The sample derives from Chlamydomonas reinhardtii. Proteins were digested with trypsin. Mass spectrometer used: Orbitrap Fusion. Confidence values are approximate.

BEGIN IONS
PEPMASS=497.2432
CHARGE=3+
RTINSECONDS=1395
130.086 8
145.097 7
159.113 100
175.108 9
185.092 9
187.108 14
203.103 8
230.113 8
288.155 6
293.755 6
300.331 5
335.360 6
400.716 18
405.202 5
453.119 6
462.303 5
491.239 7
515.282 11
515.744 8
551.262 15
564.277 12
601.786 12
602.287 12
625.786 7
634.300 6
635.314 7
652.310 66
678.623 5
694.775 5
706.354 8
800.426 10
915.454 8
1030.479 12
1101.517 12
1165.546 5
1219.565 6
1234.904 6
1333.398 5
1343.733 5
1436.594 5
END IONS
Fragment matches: y5+ (515.28) | y7+ +ER (800.43) | y7++ (400.72) | y8+ +D (915.45) | y9+ +D (1030.48) | y9++ (515.74) | y10+ +A (1101.52) | y10++ (551.26) | y11++ +T (601.79) | y12++ +T (652.31) | b2+ +SV (187.11) | b3+ +T (288.16) | y1-NH3+ (130.09) | a2+ (159.11) | precursor-H2O+++ (491.24) | TT-CO internal (175.11) | PS internal (185.09) | TT internal (203.10) | y11++ isotope (602.29)
Peptide call: SVTTADDERPPSSK
Estimated probability: 0.99
Modified residues: none | Elemental formula: C60H100N18O26 | Monoisotopic mass: 1488.7056 Da | Share of listed intensity explained: 72% | Cleavages seen: 7 of 13 | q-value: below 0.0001 | Protein: Armadillo repeat-containing protein 6 (CHLRE_07g343850v5, A0A2K3DKS4) | Residues: 266-279 | Taxon: Chlamydomonas reinhardtii | Neutral mass: 1488.708 Da